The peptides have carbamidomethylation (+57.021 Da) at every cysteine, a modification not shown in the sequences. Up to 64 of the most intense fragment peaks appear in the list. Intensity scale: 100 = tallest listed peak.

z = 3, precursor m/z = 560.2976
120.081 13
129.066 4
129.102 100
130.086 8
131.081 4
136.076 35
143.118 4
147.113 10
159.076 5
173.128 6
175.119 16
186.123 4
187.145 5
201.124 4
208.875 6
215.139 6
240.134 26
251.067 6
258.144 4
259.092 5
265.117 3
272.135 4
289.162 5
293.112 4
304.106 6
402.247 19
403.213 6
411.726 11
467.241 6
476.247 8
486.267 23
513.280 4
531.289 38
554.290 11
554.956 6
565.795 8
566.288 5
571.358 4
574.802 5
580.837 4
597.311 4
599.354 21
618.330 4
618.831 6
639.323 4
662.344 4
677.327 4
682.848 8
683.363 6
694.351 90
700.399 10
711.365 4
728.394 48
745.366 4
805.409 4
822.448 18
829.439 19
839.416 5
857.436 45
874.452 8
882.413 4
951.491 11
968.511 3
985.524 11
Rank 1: RLSELEEKYEINR
Certainty: very strong, 99%
Other candidates: -
Modifications: none | Explained intensity: 70% | Cleavages seen: 9 of 12 | From protein: Uncharacterized protein (pdam_00001018, A0A3M6T619) | Location: 2585-2597 | Neutral mass: 1677.871 Da
Identified fragments:
* 694.351 = y5
* 728.394 = b6
* 857.436 = b7
* 531.289 = y4
* 136.076 = imm Y
* 240.134 = int EK-H2O
* 486.267 = b4
* 599.354 = b5
* 829.439 = a7
* 402.247 = y3
* 822.448 = y6
* 175.119 = y1
* 411.726 = y6(2+)
* 951.491 = y7
* 985.524 = b8
* 554.290 = p-H2O(3+)
* 700.399 = a6
* 565.795 = b9-H2O(2+)
* 476.247 = y7(2+)
* 403.213 = y6-NH3(2+)
* 467.241 = y7-H2O(2+)
* 173.128 = int LS-CO
* 289.162 = y2
* 566.288 = b9-NH3(2+)
* 259.092 = int EE
* 574.802 = b9(2+)
* 677.327 = y5-NH3
* 571.358 = a5
* 639.323 = b10(2+)
* 513.280 = y4-H2O
* 201.124 = int LS
* 711.365 = b6-NH3
* 597.311 = y9(2+)
* 258.144 = int EK
* 293.112 = int YE
* 272.135 = y2-NH3
* 265.117 = int YE-CO
* 968.511 = b8-NH3

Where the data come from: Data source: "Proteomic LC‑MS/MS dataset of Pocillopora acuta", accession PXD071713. The origin of the sample is Pocillopora acuta. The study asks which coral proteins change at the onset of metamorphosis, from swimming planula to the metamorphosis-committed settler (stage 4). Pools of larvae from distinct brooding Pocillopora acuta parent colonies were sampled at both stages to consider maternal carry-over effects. Conditions of this sample: material: whole larvae (pool of 10); time: planula larva. Proteolytic enzyme: trypsin. Data were collected with HCD fragmentation on Q Exactive HF.